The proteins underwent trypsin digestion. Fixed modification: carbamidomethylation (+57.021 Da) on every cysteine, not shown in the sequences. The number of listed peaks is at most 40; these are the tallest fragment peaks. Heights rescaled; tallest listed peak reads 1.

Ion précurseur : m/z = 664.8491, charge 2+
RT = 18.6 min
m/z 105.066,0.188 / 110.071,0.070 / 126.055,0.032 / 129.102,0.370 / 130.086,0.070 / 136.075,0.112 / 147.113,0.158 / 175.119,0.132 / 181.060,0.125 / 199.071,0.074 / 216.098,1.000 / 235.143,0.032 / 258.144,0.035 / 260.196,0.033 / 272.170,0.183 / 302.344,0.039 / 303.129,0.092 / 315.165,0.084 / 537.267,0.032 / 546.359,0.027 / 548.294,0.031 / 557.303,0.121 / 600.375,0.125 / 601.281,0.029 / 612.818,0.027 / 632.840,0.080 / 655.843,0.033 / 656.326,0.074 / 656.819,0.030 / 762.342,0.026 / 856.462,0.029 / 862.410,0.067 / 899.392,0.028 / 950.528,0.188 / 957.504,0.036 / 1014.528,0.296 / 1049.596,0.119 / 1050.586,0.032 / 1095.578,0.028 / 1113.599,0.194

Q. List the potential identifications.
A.
* SQVGTM[Oxidation]YGTLKK (confidence 0.99)

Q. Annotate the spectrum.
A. 147.113 -> y1 | 546.359 -> y5 | 856.462 -> y7 | 957.504 -> y8 | 1014.528 -> y9 | 1113.599 -> y10 | 557.303 -> y10++ | 216.098 -> b2 | 315.165 -> b3 | 129.102 -> y1-H2O | 130.086 -> y1-NH3 | 950.528 -> y9-CH4SO | 1049.596 -> y10-CH4SO | 1095.578 -> y10-H2O | 548.294 -> y10-H2O++ | 612.818 -> y11-NH3++ | 199.071 -> b2-NH3 | 655.843 -> precursor-H2O++ | 656.326 -> precursor-NH3++ | 258.144 -> VGT internal | 136.075 -> immonium Y

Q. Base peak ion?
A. The ion at m/z 216.098 is b2, corresponding to the first 2 residues (SQ), charge 1+.

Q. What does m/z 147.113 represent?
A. Peak m/z 147.113 -> y1: the last residue (K), charge 1+.